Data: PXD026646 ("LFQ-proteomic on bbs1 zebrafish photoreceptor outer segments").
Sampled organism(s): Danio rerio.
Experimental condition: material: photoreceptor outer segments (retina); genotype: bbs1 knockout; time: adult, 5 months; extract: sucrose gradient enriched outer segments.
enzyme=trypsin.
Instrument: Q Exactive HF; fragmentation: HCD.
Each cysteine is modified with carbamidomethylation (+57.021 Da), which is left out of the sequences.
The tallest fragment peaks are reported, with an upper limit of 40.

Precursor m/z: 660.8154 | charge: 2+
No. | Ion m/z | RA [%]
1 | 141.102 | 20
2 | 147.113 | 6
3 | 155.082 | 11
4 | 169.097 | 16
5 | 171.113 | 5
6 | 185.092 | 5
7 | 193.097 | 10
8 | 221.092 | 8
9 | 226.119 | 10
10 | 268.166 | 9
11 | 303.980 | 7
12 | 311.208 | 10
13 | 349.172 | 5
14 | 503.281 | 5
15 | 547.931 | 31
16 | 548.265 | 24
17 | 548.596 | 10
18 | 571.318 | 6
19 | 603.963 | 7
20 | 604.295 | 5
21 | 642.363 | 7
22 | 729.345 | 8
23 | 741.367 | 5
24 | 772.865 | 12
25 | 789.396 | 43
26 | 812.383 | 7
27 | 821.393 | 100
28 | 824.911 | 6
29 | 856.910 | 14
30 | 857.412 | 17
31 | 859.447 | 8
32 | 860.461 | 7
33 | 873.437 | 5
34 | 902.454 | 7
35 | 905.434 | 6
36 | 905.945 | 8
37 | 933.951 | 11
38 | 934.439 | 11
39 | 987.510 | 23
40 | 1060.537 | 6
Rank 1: EMAEAFAGEIPR (0.90)
Modified residues: none; Precursor mass error: -1.3 ppm; Explained intensity: 5%; Backbone bonds with an ion: 4 of 11; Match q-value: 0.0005; Protein match: AP-2 complex subunit alpha (ap2a1, A0AB32TP30); Position in protein: 142-153; Organism: Danio rerio; Order taken from the database: E1-M2, A3-E4, A5-F6, G8-R12
Marked peaks: 571.318 (y5), 642.363 (y6), 860.461 (y8), 1060.537 (y10)